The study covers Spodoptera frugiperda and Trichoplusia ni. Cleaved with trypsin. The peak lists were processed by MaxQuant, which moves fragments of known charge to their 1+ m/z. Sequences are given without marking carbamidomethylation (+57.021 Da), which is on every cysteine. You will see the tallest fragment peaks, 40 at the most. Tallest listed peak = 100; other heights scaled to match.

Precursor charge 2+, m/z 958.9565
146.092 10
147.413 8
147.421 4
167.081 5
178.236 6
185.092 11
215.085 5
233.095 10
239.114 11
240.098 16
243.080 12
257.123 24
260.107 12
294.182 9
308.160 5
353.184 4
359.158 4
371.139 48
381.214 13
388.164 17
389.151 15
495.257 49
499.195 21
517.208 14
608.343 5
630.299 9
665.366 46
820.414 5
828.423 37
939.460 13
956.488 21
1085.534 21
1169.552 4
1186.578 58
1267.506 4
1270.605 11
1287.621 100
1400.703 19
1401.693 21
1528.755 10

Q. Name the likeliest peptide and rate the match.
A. EMQQLTTEQYGINSFK, 99%

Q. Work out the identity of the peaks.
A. 233.10: a2 | 243.08: b2-H2O | 257.12: int. QQ | 260.11: int. MQ | 294.18: y2 | 359.16: int. TEQ | 371.14: b3-H2O | 381.21: y3 | 388.16: int. MQQ | 389.15: b3 | 495.26: y4 | 499.20: b4-H2O | 517.21: b4 | 608.34: y5 | 630.30: b5 | 665.37: y6 | 820.41: y14-NH3^2 | 828.42: y7 | 939.46: y8-NH3 | 956.49: y8 | 1085.53: y9 | 1169.55: y10-NH3 | 1186.58: y10 | 1270.61: y11-NH3 | 1287.62: y11 | 1400.70: y12 | 1528.76: y13

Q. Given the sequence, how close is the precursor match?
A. Calc. m/z 958.9566, error -0.1 ppm.

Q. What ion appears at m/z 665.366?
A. Assignment for m/z 665.366: y6, i.e. the last 6 residues (GINSFK), charge 1+.

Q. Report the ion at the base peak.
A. The peak at m/z 1287.621 belongs to y11, i.e. the last 11 residues (TTEQYGINSFK), charge 1+.

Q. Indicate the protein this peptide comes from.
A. dihydropyrimidinase (LOC113497922, A0A7E5VYW0, Trichoplusia ni), residues 156 to 171.